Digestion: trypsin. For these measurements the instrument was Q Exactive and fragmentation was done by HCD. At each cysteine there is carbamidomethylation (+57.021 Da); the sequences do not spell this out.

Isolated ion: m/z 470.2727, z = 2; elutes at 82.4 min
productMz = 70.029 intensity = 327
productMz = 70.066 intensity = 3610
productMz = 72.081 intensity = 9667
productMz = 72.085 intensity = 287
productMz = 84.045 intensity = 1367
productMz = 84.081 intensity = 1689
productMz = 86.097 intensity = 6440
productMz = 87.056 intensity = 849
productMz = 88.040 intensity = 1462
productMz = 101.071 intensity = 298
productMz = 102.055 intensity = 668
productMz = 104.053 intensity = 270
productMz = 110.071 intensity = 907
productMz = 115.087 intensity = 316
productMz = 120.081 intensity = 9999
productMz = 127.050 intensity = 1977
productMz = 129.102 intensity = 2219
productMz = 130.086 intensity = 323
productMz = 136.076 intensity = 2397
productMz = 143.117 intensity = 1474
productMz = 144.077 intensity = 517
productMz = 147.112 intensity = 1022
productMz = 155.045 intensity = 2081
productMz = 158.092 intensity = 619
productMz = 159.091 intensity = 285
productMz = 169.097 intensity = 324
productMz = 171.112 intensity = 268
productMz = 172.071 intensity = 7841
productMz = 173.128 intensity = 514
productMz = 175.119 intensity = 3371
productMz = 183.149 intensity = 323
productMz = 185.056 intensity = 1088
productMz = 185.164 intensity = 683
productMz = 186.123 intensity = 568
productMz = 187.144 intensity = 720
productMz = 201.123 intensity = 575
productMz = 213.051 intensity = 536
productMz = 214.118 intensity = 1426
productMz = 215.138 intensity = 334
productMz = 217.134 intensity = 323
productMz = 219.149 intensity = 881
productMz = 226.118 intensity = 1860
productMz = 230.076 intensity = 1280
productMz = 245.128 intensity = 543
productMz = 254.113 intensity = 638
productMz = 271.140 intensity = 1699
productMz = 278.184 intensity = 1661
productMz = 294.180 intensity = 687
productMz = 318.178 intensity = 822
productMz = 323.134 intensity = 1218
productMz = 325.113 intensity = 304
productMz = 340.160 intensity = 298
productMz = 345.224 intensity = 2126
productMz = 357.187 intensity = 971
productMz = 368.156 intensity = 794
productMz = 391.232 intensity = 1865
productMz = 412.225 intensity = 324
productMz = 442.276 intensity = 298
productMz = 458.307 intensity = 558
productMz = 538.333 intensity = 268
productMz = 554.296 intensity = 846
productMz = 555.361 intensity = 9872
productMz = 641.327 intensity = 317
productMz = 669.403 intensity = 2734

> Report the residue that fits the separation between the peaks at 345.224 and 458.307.
The gap equals 113.083 and corresponds to leucine or isoleucine (L/I), which has a residue mass of 113.084.

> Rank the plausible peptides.
GNVNPIGIR
Estimated probability: 0.99

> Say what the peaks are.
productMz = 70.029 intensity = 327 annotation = none
productMz = 70.066 intensity = 3610 annotation = P immonium
productMz = 72.081 intensity = 9667 annotation = V immonium
productMz = 72.085 intensity = 287 annotation = none
productMz = 84.045 intensity = 1367 annotation = none
productMz = 84.081 intensity = 1689 annotation = none
productMz = 86.097 intensity = 6440 annotation = L/I immonium
productMz = 87.056 intensity = 849 annotation = N immonium
productMz = 88.040 intensity = 1462 annotation = none
productMz = 101.071 intensity = 298 annotation = none
productMz = 102.055 intensity = 668 annotation = none
productMz = 104.053 intensity = 270 annotation = none
productMz = 110.071 intensity = 907 annotation = none
productMz = 115.087 intensity = 316 annotation = none
productMz = 120.081 intensity = 9999 annotation = none
productMz = 127.050 intensity = 1977 annotation = none
productMz = 129.102 intensity = 2219 annotation = none
productMz = 130.086 intensity = 323 annotation = none
productMz = 136.076 intensity = 2397 annotation = none
productMz = 143.117 intensity = 1474 annotation = internal IG-CO
productMz = 144.077 intensity = 517 annotation = a_2
productMz = 147.112 intensity = 1022 annotation = none
productMz = 155.045 intensity = 2081 annotation = b_2-NH3
productMz = 158.092 intensity = 619 annotation = y_1-NH3
productMz = 159.091 intensity = 285 annotation = none
productMz = 169.097 intensity = 324 annotation = none
productMz = 171.112 intensity = 268 annotation = internal IG
productMz = 172.071 intensity = 7841 annotation = b_2
productMz = 173.128 intensity = 514 annotation = none
productMz = 175.119 intensity = 3371 annotation = y_1
productMz = 183.149 intensity = 323 annotation = none
productMz = 185.056 intensity = 1088 annotation = none
productMz = 185.164 intensity = 683 annotation = none
productMz = 186.123 intensity = 568 annotation = internal NV-CO
productMz = 187.144 intensity = 720 annotation = none
productMz = 201.123 intensity = 575 annotation = none
productMz = 213.051 intensity = 536 annotation = none
productMz = 214.118 intensity = 1426 annotation = internal NV
productMz = 215.138 intensity = 334 annotation = none
productMz = 217.134 intensity = 323 annotation = none
productMz = 219.149 intensity = 881 annotation = none
productMz = 226.118 intensity = 1860 annotation = none
productMz = 230.076 intensity = 1280 annotation = none
productMz = 245.128 intensity = 543 annotation = none
productMz = 254.113 intensity = 638 annotation = b_3-NH3
productMz = 271.140 intensity = 1699 annotation = b_3
productMz = 278.184 intensity = 1661 annotation = y_5²⁺
productMz = 294.180 intensity = 687 annotation = none
productMz = 318.178 intensity = 822 annotation = none
productMz = 323.134 intensity = 1218 annotation = none
productMz = 325.113 intensity = 304 annotation = none
productMz = 340.160 intensity = 298 annotation = none
productMz = 345.224 intensity = 2126 annotation = y_3
productMz = 357.187 intensity = 971 annotation = none
productMz = 368.156 intensity = 794 annotation = b_4-NH3
productMz = 391.232 intensity = 1865 annotation = none
productMz = 412.225 intensity = 324 annotation = none
productMz = 442.276 intensity = 298 annotation = none
productMz = 458.307 intensity = 558 annotation = y_4
productMz = 538.333 intensity = 268 annotation = y_5-NH3
productMz = 554.296 intensity = 846 annotation = none
productMz = 555.361 intensity = 9872 annotation = y_5
productMz = 641.327 intensity = 317 annotation = none
productMz = 669.403 intensity = 2734 annotation = y_6